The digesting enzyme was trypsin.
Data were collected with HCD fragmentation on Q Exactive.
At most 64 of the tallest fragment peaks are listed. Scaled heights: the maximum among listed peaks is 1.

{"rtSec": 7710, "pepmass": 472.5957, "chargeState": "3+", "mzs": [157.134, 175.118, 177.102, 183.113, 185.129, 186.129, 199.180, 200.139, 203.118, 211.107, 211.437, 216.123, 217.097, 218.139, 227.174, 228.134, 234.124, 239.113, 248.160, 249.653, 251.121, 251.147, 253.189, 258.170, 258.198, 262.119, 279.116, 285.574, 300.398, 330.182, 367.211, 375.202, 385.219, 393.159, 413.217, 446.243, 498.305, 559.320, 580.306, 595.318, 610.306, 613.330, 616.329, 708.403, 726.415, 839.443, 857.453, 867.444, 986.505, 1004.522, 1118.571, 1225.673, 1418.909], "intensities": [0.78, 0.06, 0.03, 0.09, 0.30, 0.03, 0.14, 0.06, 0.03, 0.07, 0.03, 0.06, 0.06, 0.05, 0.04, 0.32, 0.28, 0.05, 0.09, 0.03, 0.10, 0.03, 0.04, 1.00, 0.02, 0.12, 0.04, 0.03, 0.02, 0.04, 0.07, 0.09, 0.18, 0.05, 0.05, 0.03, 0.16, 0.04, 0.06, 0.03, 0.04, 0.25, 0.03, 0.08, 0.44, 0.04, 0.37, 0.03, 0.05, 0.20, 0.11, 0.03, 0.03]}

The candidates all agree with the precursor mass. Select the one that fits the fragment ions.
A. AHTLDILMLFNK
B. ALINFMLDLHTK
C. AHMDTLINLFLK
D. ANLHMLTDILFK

Answer: B

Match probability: 99%
Marked peaks: y2 248.160; y3 385.219; y4 498.305; y4(2+) 249.653; y5 613.330; y6 726.415; y7 857.453; y8 1004.522; y9 1118.571; y10(2+) 616.329; b2 185.129; b5 559.320; y3-H2O 367.211; y5-H2O 595.318; y6-H2O 708.403; y7-H2O 839.443; y8-H2O 986.505; a2 157.134; int. LI-CO 199.180; int. IN-CO 200.139; int. LI 227.174; int. IN 228.134; int. NF-CO 234.124; int. HT 239.113; int. FM-CO 251.121; int. NF 262.119; int. FM 279.116; int. INF 375.202; int. NFM 393.159; b2 M+1 186.129